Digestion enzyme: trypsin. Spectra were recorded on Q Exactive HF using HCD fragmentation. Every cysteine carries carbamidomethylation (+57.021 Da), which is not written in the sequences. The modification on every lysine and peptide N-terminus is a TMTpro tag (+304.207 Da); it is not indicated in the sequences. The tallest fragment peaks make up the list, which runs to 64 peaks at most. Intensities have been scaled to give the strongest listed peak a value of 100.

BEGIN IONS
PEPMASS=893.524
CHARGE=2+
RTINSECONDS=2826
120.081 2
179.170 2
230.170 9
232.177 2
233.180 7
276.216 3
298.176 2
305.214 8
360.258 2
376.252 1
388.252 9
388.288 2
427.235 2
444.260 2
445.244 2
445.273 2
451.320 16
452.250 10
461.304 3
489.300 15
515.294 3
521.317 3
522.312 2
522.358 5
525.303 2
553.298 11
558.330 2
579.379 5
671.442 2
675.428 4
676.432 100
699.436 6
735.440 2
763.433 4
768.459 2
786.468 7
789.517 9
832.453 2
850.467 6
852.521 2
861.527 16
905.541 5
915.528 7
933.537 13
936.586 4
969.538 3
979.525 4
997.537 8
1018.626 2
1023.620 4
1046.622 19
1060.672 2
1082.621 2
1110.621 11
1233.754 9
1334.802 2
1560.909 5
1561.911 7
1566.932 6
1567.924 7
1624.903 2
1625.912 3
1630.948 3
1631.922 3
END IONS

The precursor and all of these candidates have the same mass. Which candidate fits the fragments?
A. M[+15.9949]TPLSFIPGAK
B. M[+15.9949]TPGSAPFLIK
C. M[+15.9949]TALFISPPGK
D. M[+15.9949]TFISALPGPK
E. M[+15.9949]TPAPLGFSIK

Select A (M[+15.9949]TPLSFIPGAK).

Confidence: 99%
Interpreted peaks:
| m/z | ion |
|---|---|
| 451.320 | y1 |
| 522.358 | y2 |
| 579.379 | y3 |
| 676.432 | y4 |
| 789.517 | y5 |
| 936.586 | y6 |
| 1023.620 | y7 |
| 1233.754 | y9 |
| 1334.802 | y10 |
| 452.250 | b1 |
| 553.298 | b2 |
| 763.433 | b4 |
| 850.467 | b5 |
| 997.537 | b6 |
| 1110.621 | b7 |
| 489.300 | b2-64 |
| 699.436 | b4-64 |
| 786.468 | b5-64 |
| 832.453 | b5-18 |
| 933.537 | b6-64 |
| 979.525 | b6-18 |
| 1046.622 | b7-64 |
| 525.303 | a2 |
| 735.440 | a4 |
| 969.538 | a6 |
| 1082.621 | a7 |
| 861.527 | prec-64^2 |
| 298.176 | int PLS |
| 445.244 | int PLSF |
| 558.330 | int PLSFI |
| 120.081 | F immonium |
| 305.214 | cleaved tag |